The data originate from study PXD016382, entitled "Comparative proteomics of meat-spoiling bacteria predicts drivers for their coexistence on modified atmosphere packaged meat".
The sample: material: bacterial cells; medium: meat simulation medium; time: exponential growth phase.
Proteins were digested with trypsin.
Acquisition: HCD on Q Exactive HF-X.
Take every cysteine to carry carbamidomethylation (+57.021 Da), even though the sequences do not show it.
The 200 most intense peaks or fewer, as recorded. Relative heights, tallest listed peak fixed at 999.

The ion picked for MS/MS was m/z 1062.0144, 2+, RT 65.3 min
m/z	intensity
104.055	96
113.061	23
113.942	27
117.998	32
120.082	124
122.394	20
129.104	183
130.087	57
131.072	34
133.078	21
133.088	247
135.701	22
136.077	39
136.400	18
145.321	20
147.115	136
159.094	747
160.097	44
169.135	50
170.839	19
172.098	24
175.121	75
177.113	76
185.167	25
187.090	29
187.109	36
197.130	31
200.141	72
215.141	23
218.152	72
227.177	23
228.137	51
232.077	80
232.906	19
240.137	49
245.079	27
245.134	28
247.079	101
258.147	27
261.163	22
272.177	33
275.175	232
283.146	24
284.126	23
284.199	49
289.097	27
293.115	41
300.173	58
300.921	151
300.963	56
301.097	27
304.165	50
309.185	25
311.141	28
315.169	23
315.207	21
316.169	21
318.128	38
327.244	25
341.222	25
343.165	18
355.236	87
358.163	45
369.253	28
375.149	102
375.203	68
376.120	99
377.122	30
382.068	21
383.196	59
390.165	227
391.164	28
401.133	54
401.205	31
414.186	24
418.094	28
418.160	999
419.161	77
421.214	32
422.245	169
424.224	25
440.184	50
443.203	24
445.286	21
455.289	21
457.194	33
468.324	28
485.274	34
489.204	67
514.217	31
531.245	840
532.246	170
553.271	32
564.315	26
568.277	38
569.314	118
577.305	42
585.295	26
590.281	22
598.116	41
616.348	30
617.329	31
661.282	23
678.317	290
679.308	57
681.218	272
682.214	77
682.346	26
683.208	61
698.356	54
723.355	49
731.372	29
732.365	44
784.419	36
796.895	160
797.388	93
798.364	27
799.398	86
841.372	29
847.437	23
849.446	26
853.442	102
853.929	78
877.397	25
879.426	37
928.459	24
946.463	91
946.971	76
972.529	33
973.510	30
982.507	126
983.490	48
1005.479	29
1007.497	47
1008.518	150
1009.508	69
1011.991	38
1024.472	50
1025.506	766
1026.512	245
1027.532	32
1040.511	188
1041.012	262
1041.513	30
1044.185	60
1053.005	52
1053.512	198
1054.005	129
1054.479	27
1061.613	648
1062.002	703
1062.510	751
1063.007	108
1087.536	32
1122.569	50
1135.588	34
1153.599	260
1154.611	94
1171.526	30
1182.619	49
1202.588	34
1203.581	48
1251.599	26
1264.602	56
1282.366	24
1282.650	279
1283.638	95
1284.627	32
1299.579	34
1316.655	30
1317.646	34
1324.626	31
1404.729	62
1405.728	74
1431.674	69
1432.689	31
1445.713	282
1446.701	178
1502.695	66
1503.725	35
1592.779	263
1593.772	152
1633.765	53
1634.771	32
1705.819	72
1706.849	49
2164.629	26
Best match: [Carbamyl]-GMWLFYEKPETEFFGAK - probable
Chemical formula: C102H139N21O27S | Mass error: +12.8 ppm | Precursor neutral mass: 2122.014 Da | Order not shown by the fragments: none
Ions assigned: imm. M 104.06, imm. F 120.08, y1-18 129.10, y1-17 130.09, imm. Y 136.08, y1 147.12, imm. W 159.09, imm. W isotope 160.10, y2-18 200.14, y2 218.15, b2 232.08, y3-17 258.15, int(LF) 261.16, int(WL-28) 272.18, y3 275.18, int(FY-28) 283.15, int(YE) 293.12, int(WL) 300.17, int(FY) 311.14, int(MW) 318.13, a3 390.17, b3 418.16, b3 isotope 419.16, int(YEK) 421.21, y4 422.25, int(FYE) 440.18, int(PETE) 457.19, b4 531.25, b4 isotope 532.25, int(LFYE) 553.27, y5 569.31, y10^2 577.31, b5 678.32, y6 698.36, y12^2 723.36, y13^2 796.90, y7 799.40, b6 841.37, y14^2 853.44, y8 928.46, y15^2 946.46, y15^2 isotope 946.97, y9-18 1007.50, y16^2 1011.99, y9 1025.51, y9 isotope 1026.51, precursor-18^2 1053.01, precursor-17^2 1053.51, precursor-17^2 isotope 1054.01, y10-18 1135.59, y10 1153.60, y10 isotope 1154.61, y11 1282.65, b10 1324.63, y12 1445.71, y13 1592.78, y13 isotope 1593.77